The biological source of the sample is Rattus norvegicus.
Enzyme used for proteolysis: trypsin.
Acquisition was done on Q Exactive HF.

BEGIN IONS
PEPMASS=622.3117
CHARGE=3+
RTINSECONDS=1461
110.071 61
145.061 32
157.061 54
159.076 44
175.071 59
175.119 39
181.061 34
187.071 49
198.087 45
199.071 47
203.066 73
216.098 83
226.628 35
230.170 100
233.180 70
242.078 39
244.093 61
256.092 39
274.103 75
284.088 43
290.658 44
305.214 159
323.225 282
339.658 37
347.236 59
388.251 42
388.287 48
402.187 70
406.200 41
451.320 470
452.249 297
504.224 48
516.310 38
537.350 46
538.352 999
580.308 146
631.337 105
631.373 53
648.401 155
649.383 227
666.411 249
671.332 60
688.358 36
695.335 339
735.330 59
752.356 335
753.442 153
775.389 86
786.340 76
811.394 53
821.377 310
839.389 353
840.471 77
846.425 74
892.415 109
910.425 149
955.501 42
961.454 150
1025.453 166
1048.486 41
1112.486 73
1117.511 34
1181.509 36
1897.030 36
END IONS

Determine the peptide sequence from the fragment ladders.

The precursor at m/z 622.3117 with charge 3+ has a neutral mass of 1863.913 Da.

Series: y; read from: C-terminus; start: water plus a proton (19.018):
y1 451.320: +432.302 = K(+304.21)
y2 538.352: +87.032 = S
y3 666.411: +128.059 = Q
y4 753.442: +87.031 = S
y5 840.471: +87.029 = S
y6 955.501: +115.030 = D
MH+ - last y ion: 909.42 = an unread stretch

b ions, from the N-terminus, starting at a proton (1.007):
b1 452.249: +451.242 = M(+15.99) with the terminal +304.21
b2 580.308: +128.059 = Q
b3 695.335: +115.027 = D
b4 752.356: +57.021 = G
b5 839.389: +87.033 = S
b6 910.425: +71.036 = A
b7 1025.453: +115.028 = D
b8 1112.486: +87.033 = S

The spectrum matches (tmtpro)-M(ox)QDGSADSSQSK(tmtpro), whose calculated mass is 1863.913 Da.

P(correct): 0.99
Identified fragments:
538.352 → y2
451.320 → y1
839.389 → b5
695.335 → b3
752.356 → b4
821.377 → b5-H2O
452.249 → b1
666.411 → y3
649.383 → y3-NH3
1025.453 → b7
305.214 → whole tag
648.401 → y3-H2O
753.442 → y4
961.454 → b7-CH4SO
910.425 → b6
580.308 → b2
892.415 → b6-H2O
631.337 → b3-CH4SO
775.389 → b5-CH4SO
216.098 → int SQ
840.471 → y5
274.103 → int SAD
846.425 → b6-CH4SO
1112.486 → b8
203.066 → int DS
244.093 → int QD
735.330 → b4-NH3
175.071 → int SS
157.061 → int SS-H2O
811.394 → a5
187.071 → int AD
198.087 → int SQ-H2O
159.076 → int SA
955.501 → y6
1048.486 → b8-CH4SO
256.092 → int SAD-H2O
516.310 → b2-CH4SO
1181.509 → b9-H2O
688.358 → b4-CH4SO
145.061 → int GS